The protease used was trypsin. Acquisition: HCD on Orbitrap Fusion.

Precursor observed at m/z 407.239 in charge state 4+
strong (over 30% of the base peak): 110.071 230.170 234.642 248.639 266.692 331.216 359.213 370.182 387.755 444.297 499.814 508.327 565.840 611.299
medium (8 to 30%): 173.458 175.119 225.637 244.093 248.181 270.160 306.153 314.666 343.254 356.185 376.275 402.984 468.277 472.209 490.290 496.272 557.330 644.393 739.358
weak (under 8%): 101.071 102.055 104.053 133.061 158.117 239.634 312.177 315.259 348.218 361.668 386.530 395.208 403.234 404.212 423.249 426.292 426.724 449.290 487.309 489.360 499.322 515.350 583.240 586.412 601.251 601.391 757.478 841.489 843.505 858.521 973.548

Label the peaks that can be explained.
101.071 imm. Q | 102.055 imm. E | 110.071 imm. H | 175.119 y1 | 230.170 whole tag | 239.634 b2-H2O++ | 244.093 internal DQ | 248.639 b2++ | 266.692 y2++ | 306.153 b3++ | 331.216 y3++ | 359.213 b1 | 361.668 b4-NH3++ | 370.182 b4++ | 387.755 y4++ | 402.984 parent-NH3++++ | 403.234 parent-NH3++++ iso1 | 423.249 y8+++ | 426.724 b5++ | 444.297 y5++ | 468.277 a2 | 487.309 internal EK(+229.16) | 496.272 b2 | 499.322 y6-H2O++ | 499.814 y6-NH3++ | 508.327 y6++ | 515.350 y2-NH3 | 557.330 y7-NH3++ | 565.840 y7++ | 611.299 b3 | 644.393 y3-NH3 | 739.358 b4 | 757.478 y4-NH3

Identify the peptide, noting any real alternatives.
(+229.16)-EHDQLIEK(+229.16)R
Estimated probability: 99%

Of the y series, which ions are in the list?
y1, y2, y3, y4, y5, y6, y7 and y8.

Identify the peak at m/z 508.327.
The signal at m/z 508.327 corresponds to y6++, namely the last 6 residues (QLIEKR), charge 2+.